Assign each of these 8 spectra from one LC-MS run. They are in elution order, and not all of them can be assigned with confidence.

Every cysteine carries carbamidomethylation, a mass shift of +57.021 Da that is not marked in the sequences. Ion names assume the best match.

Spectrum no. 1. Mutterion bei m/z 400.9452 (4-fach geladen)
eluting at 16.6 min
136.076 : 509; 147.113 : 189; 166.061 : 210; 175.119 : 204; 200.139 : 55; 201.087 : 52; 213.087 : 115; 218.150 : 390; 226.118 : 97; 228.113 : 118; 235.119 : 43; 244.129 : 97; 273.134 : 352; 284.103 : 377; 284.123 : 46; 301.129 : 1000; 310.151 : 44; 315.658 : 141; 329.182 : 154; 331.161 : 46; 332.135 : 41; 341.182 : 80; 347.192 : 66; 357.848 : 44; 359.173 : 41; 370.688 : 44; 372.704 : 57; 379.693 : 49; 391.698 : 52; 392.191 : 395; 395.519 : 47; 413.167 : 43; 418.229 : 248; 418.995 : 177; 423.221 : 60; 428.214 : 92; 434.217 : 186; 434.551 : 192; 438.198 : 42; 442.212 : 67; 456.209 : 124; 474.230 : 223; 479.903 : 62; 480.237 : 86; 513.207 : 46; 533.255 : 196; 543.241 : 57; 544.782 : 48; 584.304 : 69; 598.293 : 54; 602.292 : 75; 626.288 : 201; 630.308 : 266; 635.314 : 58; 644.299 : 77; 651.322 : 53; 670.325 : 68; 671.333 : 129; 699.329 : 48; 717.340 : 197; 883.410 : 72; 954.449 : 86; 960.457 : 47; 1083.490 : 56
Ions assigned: 147.11 [y1 +K], 218.15 [y2 +A], 347.19 [y3 +E], 418.23 [y4 +A], 533.26 [y5 +D], 630.31 [y6 +P], 315.66 [y6^2], 717.34 [y7 +S], 359.17 [y7^2], 423.22 [y8^2 +K], 960.46 [y9 +N[+0.9840]], 544.78 [y10^2 +K], 602.29 [y11^2 +D], 434.22 [y12^3 +P], 479.90 [y13^3 +H], 301.13 [b2 +YH], 513.21 [b4 +PD], 200.14 [y2-H2O], 329.18 [y3-H2O], 699.33 [y7-H2O], 273.13 [a2], 201.09 [AE internal], 213.09 [PD internal], 235.12 [HP internal], 244.13 [DK internal], 284.12 [PDA internal], 331.16 [N[+0.9840]KS internal], 341.18 [PDK internal], 413.17 [PDAE internal], 428.21 [N[+0.9840]KSP internal], 456.21 [PDKN[+0.9840] internal], 584.30 [PDKN[+0.9840]K internal], 671.33 [PDKN[+0.9840]KS internal], 136.08 [imm. Y], 434.55 [y12^3 M+1], 480.24 [y13^3 M+1]
Peptide call: YHPDKN[+0.9840]KSPDAEAK
Confidence: very strong, 98%
Modifications: deamidation on N6; Precursor error: -0.8 ppm; Cleavages seen: 13 of 13; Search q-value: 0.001; Organism: Homo sapiens

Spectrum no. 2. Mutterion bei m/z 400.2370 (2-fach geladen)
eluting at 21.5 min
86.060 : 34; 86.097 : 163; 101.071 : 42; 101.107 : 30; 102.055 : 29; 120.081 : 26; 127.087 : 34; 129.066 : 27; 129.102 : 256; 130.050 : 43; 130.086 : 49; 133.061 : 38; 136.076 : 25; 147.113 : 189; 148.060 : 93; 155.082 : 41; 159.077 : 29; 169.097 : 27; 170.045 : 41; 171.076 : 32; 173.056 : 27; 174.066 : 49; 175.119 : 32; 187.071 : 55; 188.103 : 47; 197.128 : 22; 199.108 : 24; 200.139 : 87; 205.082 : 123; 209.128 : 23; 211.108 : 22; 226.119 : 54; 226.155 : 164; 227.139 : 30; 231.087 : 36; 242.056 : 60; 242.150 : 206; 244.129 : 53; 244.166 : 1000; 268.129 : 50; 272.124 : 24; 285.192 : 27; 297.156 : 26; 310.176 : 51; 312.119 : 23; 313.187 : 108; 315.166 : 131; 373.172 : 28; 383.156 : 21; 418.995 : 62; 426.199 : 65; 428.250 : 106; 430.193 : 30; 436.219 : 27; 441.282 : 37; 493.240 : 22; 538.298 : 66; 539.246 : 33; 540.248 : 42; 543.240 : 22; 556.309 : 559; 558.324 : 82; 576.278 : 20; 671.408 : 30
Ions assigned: 147.11 [y1 +K], 244.17 [y2 +P], 558.32 [y5 +AKD], 671.41 [y6 +I], 129.07 [b2 +GA], 242.15 [b3 +I], 313.19 [b4 +A], 441.28 [b5 +K], 556.31 [b6 +D], 129.10 [y1-H2O], 130.09 [y1-NH3], 226.16 [y2-H2O], 227.14 [y2-NH3], 538.30 [b6-H2O], 101.07 [a2], 285.19 [a4], 200.14 [AK internal], 244.13 [KD internal], 315.17 [AKD internal], 428.25 [IAKD internal], 86.10 [imm. L/I], 101.11 [imm. K]
Peptide call: GAIAKDPK
Confidence: very strong, 98%
Modifications: none; Precursor error: -0.6 ppm; Cleavages seen: 6 of 7; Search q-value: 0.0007; Organism: Homo sapiens

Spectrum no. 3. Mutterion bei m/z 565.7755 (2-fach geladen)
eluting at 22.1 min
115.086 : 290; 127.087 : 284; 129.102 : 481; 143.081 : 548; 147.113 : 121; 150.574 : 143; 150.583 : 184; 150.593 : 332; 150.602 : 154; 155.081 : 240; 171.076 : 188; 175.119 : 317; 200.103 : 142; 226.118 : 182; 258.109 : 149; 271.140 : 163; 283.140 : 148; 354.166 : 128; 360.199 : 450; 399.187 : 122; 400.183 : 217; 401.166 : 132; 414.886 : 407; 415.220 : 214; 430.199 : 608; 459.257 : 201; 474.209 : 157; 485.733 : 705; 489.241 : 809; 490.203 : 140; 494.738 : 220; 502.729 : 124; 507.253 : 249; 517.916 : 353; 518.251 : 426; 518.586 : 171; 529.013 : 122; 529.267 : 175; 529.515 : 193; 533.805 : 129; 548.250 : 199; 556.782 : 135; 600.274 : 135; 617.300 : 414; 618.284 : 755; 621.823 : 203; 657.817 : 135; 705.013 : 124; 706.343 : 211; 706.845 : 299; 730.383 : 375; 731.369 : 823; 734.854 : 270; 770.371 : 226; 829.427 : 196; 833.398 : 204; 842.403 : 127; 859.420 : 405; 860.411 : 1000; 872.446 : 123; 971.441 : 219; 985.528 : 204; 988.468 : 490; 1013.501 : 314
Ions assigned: 175.12 [y1 +R], 360.20 [y3 +GQ], 489.24 [y4 +E], 618.28 [y5 +Q[+0.9840]], 731.37 [y6 +L], 860.41 [y7 +E], 988.47 [y8 +Q], 494.74 [y8^2], 143.08 [b2 +AA], 271.14 [b3 +Q], 400.18 [b4 +E], 600.27 [y5-H2O], 842.40 [y7-H2O], 971.44 [y8-NH3], 485.73 [y8-H2O^2], 115.09 [a2], 200.10 [AQ internal], 258.11 [QE internal]
Peptide call: AAQELQ[+0.9840]EGQR
Confidence: strong, 90%
Modifications: deamidation on Q6; Precursor error: +0.1 ppm; Cleavages seen: 7 of 9; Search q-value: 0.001; Organism: Homo sapiens

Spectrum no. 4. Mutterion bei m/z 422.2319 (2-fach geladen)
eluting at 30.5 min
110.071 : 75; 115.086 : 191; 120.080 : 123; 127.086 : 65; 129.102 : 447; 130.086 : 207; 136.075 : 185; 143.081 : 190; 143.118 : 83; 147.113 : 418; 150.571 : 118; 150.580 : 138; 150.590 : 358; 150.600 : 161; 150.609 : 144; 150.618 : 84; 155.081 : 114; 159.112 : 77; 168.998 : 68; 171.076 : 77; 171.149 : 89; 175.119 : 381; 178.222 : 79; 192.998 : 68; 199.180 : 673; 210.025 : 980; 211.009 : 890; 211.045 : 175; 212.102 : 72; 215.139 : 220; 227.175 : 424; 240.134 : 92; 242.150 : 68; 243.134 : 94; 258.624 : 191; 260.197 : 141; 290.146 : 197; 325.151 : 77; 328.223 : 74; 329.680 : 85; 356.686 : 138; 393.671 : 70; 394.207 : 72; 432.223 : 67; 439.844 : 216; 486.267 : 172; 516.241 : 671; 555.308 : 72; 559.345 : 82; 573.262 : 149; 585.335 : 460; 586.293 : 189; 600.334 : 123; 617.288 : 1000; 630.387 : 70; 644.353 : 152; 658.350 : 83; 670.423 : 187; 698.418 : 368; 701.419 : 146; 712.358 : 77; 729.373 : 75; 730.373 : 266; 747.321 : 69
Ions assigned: 175.12 [y1 +R], 290.15 [y2 +N[+0.9840]], 516.24 [y4 +PE], 258.62 [y4^2], 617.29 [y5 +T], 730.37 [y6 +L], 227.18 [b2 +IL], 328.22 [b3 +T], 712.36 [y6-H2O], 356.69 [y6-H2O^2], 199.18 [a2]
Peptide call: ILTPEN[+0.9840]R
Confidence: very strong, 98%
Modifications: deamidation on N6; Precursor error: -0.6 ppm; Cleavages seen: 5 of 6; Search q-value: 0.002

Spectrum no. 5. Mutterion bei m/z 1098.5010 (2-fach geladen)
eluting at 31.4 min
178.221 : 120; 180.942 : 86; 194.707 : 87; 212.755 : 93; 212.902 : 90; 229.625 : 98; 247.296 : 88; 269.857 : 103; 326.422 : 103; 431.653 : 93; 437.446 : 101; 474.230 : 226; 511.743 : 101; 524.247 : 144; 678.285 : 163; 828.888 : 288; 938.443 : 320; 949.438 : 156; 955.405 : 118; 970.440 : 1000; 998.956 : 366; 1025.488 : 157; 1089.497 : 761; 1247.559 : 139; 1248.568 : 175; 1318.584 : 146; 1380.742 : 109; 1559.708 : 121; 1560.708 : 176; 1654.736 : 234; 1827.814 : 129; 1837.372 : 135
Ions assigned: 474.23 [y4], 678.29 [y6 +GM[+15.9949]], 1089.50 [y10], 1247.56 [y12 +GT], 1318.58 [y13 +A], 1559.71 [y16 +P[+15.9949]GA], 828.89 [y17^2 +P], 970.44 [y20^2 +P[+15.9949]P[+15.9949]G], 998.96 [y21^2 +G], 949.44 [b12], 938.44 [y20-CH4SO^2], 1248.57 [y12 M+1], 1560.71 [y16 M+1]
Peptide call: GAAGP[+15.9949]P[+15.9949]GPP[+15.9949]GAAGTP[+15.9949]GLQGM[+15.9949]P[+15.9949]GER
Confidence: very weak, 20%
Next best: GAAGPP[+15.9949]GP[+15.9949]P[+15.9949]GAAGTP[+15.9949]GLQGM[+15.9949]P[+15.9949]GER [very weak, 15%]; something unlisted [moderate, 65%]
The fragments leave the site open.

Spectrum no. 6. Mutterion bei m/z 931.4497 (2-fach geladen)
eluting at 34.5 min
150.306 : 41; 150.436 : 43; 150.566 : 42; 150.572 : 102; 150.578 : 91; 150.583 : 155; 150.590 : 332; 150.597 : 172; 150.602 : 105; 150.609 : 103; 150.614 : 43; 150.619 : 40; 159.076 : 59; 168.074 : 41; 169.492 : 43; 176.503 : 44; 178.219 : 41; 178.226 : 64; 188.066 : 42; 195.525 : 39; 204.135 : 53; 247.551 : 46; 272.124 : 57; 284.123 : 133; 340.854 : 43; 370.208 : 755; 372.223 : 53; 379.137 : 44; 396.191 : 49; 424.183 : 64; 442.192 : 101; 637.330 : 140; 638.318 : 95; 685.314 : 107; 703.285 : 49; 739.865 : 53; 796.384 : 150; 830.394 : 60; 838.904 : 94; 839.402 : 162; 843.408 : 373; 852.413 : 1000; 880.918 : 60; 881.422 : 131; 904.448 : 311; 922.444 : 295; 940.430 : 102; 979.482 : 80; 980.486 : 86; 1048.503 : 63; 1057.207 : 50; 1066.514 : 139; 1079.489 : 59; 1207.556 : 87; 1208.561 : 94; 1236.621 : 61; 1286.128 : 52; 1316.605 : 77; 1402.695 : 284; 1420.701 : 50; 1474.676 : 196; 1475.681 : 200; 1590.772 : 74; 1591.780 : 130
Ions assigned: 204.14 [y2 +GK], 372.22 [y4 +PA], 979.48 [y11], 1066.51 [y12 +S], 1236.62 [y14 +GI], 1420.70 [y16 +PS], 1590.77 [y18 +P[+15.9949]G], 852.41 [y19^2 +P[+15.9949]], 880.92 [y20^2 +G], 159.08 [b2 +TG], 272.12 [b3 +P[+15.9949]], 442.19 [b5 +P[+15.9949]G], 796.38 [b9], 940.43 [b11 +SG], 1207.56 [b14 +PP[+15.9949]G], 638.32 [y7-NH3], 1048.50 [y12-H2O], 1402.70 [y16-H2O], 843.41 [y19-H2O^2], 424.18 [b5-H2O], 922.44 [p-H2O^2], 284.12 [GP[+15.9949]P[+15.9949] internal], 980.49 [y11 M+1], 1208.56 [b14 M+1], 1591.78 [y18 M+1]
Peptide call: TGP[+15.9949]P[+15.9949]GPSGISGPP[+15.9949]GP[+15.9949]P[+15.9949]GPAGK
Confidence: weak, 60%
Next best: TGP[+15.9949]P[+15.9949]GPSGISGP[+15.9949]P[+15.9949]GPP[+15.9949]GPAGK [very weak, 5%]; something unlisted [very weak, 35%]
The fragments leave the site open.

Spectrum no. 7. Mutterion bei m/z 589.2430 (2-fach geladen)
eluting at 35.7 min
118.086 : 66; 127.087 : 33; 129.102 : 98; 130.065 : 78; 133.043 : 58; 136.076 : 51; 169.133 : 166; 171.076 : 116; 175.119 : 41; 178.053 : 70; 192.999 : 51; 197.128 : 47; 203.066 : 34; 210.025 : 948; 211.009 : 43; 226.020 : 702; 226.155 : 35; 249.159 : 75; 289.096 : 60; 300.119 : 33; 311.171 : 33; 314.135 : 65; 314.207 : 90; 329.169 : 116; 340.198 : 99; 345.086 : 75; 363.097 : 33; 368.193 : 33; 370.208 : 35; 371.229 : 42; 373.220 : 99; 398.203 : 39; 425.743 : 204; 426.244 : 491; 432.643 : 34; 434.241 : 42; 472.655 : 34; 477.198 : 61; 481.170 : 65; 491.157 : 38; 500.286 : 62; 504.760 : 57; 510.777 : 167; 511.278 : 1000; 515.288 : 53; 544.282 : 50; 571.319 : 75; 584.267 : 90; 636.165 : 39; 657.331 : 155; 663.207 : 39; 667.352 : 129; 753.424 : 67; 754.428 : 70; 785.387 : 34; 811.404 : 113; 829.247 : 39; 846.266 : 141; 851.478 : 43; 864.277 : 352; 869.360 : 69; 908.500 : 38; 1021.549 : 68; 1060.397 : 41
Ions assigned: 118.09 [y1 +V], 314.21 [y3 +PV], 371.23 [y4 +G], 515.29 [y6 +SG], 203.07 [b2 +DS], 363.10 [b3 +C], 491.16 [b4 +Q], 663.21 [b6 +GD], 864.28 [b9 +SGG], 1060.40 [b11 +PV], 345.09 [b3-H2O], 846.27 [b9-H2O], 133.04 [imm. C(cam)]
Peptide call: DSCQGDSGGPVV
Confidence: strong, 90%
Modifications: only the fixed ones; Precursor error: -0.2 ppm; Cleavages seen: 7 of 11; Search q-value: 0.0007

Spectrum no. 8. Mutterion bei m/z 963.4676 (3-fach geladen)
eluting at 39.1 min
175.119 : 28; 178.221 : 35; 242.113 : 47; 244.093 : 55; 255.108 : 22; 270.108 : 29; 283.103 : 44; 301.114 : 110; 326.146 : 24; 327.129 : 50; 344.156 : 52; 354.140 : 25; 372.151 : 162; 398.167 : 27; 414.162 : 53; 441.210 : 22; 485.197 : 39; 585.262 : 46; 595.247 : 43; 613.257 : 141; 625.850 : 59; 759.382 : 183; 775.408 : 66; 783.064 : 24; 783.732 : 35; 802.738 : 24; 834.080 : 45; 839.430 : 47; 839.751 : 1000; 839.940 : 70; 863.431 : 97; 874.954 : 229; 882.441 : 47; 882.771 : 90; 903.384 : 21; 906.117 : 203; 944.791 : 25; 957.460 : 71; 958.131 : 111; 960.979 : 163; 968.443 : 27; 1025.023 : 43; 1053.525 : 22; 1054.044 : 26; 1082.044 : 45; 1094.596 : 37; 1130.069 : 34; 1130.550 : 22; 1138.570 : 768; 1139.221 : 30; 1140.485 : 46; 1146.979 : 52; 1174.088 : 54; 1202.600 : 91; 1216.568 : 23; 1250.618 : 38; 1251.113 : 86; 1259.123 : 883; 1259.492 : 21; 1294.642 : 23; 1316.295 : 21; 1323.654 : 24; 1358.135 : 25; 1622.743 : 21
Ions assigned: 175.12 [y1 +R], 1094.60 [y12], 625.85 [y13^2 +R], 775.41 [y16^2 +P[+15.9949]GE], 839.43 [y18^2 +GA], 874.95 [y19^2 +A], 960.98 [y21^2 +GD], 1025.02 [y22^2 +K], 1082.04 [y24^2 +GG], 1138.57 [y25^2 +P[+15.9949]], 1174.09 [y26^2 +A], 1202.60 [y27^2 +G], 1259.12 [y28^2 +P[+15.9949]], 1294.64 [y29^2 +A], 882.44 [y30^3 +G], 906.12 [y31^3 +A], 244.09 [b3 +GDA], 301.11 [b4 +G], 372.15 [b5 +A], 485.20 [b6 +P[+15.9949]], 613.26 [b8 +GA], 968.44 [b12], 1140.49 [b14 +GD], 1250.62 [y28-NH3^2], 283.10 [b4-H2O], 354.14 [b5-H2O], 595.25 [b8-H2O], 344.16 [a5], 585.26 [a8], 957.46 [p-H2O^3], 242.11 [GAP[+15.9949] internal], 882.77 [y30^3 M+1], 1251.11 [y28-NH3^2 M+1]
Peptide call: GDAGAP[+15.9949]GAP[+15.9949]GGKGDAGAP[+15.9949]GERGPP[+15.9949]GLAGAP[+15.9949]GLR
Confidence: moderate, 65%
Next best: something unlisted [very weak, 35%]

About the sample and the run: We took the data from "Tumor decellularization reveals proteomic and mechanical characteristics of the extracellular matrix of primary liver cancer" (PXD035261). Sample origin: Homo sapiens. The peptides come from proteins digested with trypsin. Fragmentation was carried out by HCD, with Orbitrap Fusion Lumos as the instrument.